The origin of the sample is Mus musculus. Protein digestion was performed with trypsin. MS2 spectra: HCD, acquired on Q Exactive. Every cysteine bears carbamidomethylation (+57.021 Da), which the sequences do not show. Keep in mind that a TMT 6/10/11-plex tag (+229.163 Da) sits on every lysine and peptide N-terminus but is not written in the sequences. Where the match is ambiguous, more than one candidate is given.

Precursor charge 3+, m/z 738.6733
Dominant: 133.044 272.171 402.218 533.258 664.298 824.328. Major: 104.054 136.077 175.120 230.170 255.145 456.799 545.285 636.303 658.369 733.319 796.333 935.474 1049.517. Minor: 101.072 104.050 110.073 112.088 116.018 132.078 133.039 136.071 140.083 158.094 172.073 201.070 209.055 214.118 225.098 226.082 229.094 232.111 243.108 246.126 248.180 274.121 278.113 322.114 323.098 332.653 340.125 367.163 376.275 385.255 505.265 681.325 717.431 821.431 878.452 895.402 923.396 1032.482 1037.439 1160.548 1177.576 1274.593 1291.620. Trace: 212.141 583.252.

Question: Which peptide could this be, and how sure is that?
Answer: GDMMCVNQNGGYLCIPR
Assignment confidence: firm
Close rivals: none in contention

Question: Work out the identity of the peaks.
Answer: {"y1": 175.12, "y2": 272.17, "y3": 385.26, "y4": 545.29, "y5": 658.37, "y6": 821.43, "y7": 878.45, "y8": 935.47, "y9": 1049.52, "y10": 1177.58, "y11": 1291.62, "b2": 402.22, "b3": 533.26, "b4": 664.30, "b5": 824.33, "b6": 923.40, "b7": 1037.44, "y1-NH3": 158.09, "y2-NH3": 255.15, "y9-NH3": 1032.48, "y10-NH3": 1160.55, "y11-NH3": 1274.59, "a3": 505.27, "a4": 636.30, "a5": 796.33, "a6": 895.40, "int NG": 172.07, "int VN": 214.12, "int NGG": 229.09, "int NQ": 243.11, "int LC-CO": 246.13, "int LC": 274.12, "int GGY": 278.11, "immonium M": 104.05, "immonium R-NH3": 112.09, "immonium C(cam)": 133.04, "immonium Y": 136.08, "intact tag": 230.17}

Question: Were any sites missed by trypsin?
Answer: No.